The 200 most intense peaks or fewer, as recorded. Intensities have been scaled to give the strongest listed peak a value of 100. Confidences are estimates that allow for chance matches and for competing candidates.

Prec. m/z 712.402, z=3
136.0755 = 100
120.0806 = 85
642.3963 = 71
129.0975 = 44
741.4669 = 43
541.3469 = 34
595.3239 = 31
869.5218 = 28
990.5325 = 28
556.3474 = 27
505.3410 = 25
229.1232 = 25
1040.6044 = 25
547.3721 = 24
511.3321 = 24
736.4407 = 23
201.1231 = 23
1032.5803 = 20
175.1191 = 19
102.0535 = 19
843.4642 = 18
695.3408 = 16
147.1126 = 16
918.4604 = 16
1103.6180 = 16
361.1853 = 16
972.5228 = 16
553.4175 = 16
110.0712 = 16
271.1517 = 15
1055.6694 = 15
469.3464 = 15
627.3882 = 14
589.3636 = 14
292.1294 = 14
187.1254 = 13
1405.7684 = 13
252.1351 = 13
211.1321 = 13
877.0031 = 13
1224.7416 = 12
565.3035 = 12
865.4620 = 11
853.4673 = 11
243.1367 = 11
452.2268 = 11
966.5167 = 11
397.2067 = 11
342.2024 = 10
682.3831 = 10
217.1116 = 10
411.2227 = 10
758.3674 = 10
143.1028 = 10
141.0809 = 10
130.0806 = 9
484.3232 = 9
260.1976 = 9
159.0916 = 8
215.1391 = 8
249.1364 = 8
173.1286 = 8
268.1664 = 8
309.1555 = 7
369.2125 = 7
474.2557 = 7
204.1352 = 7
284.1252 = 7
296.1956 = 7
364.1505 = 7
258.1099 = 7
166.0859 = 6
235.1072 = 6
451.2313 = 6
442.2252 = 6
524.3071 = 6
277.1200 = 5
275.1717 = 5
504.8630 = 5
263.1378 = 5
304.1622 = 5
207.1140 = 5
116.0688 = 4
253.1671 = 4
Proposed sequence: FPAVLVFSEIYQVTGPVLR (firm)
Calculated mass: 2134.1827 Da
Cleavages seen: 9 of 18
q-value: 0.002
Measured neutral mass: 2134.184 Da
Order not shown by the fragments: F1-V6, F7-E9, P16-L18
Annotated peaks: y(1) (175.12), y(4) (484.32), y(5) (541.35), y(6) (642.40), y(7) (741.47), y(8) (869.52), y(9) (1032.58), b(6) (627.39), b(9) (990.53), b(10) (1103.62), b(9)-H2O (972.52), int PAV (268.17), int FSE (364.15), imm. F (120.08), imm. Y (136.08)

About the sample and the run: Protease for the digest: trypsin.